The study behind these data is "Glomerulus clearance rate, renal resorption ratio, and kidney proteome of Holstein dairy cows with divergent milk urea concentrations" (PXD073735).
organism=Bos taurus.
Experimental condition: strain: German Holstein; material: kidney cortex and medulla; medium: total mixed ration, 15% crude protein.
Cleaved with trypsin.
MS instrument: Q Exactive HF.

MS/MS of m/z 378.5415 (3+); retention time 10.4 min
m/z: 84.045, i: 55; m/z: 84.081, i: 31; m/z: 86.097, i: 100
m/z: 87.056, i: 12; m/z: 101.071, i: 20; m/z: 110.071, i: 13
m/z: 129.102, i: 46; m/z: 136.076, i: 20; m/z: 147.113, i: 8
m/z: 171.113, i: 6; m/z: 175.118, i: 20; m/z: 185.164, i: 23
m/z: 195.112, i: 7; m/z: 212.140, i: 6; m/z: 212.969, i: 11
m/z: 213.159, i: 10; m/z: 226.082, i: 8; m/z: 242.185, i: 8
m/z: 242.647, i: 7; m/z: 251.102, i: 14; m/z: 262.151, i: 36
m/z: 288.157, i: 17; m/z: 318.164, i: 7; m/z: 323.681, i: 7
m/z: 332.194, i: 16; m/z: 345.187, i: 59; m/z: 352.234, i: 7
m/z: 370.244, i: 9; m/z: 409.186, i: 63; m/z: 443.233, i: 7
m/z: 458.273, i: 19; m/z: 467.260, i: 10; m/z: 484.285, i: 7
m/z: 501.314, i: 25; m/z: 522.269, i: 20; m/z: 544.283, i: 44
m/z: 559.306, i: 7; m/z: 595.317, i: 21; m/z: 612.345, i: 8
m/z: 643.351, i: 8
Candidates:
1. KIQNQLM[Oxidation]SR [99%]
Chemical formula: C46H84N16O15S; Calculated mass: 1132.6023 Da; Explained intensity: 62%; Cleavages seen: 7 of 8; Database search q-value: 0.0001; Protein's organism: Bos taurus; Measured neutral mass: 1132.603 Da; Order taken from the database: K1-I2
Fragment assignments: 86.097: immonium L/I | 409.186: y(3) | 345.187: y(3)-CH4SO | 84.045: immonium Q-NH3 | 262.151: y(2) | 84.081: immonium K-NH3 | 595.317: b(5)-NH3 | 175.118: y(1) | 522.269: y(4) | 101.071: immonium Q | 458.273: y(4)-CH4SO | 87.056: immonium N | 467.260: b(4)-NH3 | 370.244: b(3) | 612.345: b(5) | 242.185: b(2) | 242.647: b(4) 2+ | 484.285: b(4) | 352.234: b(3)-H2O